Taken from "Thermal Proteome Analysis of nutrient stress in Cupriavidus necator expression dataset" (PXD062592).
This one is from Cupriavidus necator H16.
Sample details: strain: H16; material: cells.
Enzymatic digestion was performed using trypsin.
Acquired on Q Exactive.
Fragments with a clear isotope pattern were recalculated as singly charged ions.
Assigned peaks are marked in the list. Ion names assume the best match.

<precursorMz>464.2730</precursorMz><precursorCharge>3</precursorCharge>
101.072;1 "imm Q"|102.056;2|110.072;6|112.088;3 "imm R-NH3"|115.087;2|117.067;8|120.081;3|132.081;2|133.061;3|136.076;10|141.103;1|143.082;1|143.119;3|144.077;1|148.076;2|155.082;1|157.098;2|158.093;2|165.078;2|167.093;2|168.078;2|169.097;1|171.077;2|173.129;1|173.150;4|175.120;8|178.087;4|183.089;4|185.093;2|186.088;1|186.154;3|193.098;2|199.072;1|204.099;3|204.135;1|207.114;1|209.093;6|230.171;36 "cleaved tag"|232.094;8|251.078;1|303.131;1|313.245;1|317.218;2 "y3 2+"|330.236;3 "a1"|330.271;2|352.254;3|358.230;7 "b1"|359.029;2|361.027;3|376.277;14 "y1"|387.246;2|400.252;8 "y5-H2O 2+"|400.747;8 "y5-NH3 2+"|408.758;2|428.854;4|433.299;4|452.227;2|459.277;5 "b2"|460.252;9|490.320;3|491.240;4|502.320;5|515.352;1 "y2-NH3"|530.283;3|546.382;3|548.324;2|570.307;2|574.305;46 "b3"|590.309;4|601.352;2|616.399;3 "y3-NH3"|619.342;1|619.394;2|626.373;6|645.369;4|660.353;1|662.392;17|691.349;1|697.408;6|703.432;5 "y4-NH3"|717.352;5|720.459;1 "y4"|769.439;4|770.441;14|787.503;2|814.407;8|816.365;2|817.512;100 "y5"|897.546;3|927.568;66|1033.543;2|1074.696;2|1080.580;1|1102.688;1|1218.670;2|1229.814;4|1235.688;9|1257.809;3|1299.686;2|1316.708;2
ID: [TMT6plex]-QTDPSTRK[TMT6plex]
Confidence: almost certain
Runners-up: nothing close
Formula: C53[13C]8H105N15[15N]2O19
Theoretical neutral mass: 1389.7982 Da
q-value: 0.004
Taxon: Cupriavidus necator
Observed mass: 1389.797 Da
Peptide ends: one end was not made by the enzyme